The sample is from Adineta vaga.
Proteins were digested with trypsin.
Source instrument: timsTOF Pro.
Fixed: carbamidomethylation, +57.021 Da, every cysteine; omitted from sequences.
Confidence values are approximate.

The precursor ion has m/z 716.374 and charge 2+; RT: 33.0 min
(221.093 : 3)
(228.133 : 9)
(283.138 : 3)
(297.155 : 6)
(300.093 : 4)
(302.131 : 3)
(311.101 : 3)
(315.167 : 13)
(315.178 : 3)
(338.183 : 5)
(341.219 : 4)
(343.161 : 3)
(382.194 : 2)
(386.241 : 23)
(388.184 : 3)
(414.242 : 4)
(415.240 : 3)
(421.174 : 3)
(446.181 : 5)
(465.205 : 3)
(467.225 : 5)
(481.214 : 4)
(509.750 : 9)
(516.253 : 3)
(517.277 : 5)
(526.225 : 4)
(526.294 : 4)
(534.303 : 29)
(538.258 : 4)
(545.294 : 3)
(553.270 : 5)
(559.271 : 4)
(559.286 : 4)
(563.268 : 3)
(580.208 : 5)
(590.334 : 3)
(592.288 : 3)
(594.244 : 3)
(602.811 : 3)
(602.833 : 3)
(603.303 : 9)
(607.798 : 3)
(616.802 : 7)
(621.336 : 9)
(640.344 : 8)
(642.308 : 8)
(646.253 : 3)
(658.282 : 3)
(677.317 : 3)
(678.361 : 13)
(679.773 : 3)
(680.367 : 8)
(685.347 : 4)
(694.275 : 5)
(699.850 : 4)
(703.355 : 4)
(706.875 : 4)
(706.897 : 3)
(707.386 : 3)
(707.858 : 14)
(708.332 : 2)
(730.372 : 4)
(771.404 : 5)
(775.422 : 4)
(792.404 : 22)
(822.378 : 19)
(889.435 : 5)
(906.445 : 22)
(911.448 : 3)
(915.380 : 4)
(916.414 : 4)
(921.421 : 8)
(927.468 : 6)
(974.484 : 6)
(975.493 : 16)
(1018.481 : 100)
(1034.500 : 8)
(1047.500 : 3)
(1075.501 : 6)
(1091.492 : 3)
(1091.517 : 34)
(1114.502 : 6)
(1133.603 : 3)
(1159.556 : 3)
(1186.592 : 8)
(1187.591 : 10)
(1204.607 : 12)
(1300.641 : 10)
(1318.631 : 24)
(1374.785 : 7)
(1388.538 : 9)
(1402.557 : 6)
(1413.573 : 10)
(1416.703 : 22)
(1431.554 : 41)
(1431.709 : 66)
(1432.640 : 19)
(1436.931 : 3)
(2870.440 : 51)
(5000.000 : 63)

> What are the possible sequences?
INIGQNNGSPVYR 99%

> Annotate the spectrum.
b(2) at 228.133, y(2) at 338.183, b(3) at 341.219, y(7)-NH3(2+) at 388.184, y(4)-NH3 at 517.277, b(5) at 526.294, y(4) at 534.303, y(11)(2+) at 602.811, y(5) at 621.336, b(6) at 640.344, y(6) at 678.361, p-NH3(2+) at 707.858, y(7) at 792.404, y(8) at 906.445, y(9) at 1034.500, y(10) at 1091.517, y(11)-H2O at 1186.592, y(11)-NH3 at 1187.591, y(11) at 1204.607, y(12)-H2O at 1300.641, y(12) at 1318.631

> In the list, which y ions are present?
y2, y4, y5, y6, y7, y8, y9, y10, y11 and y12.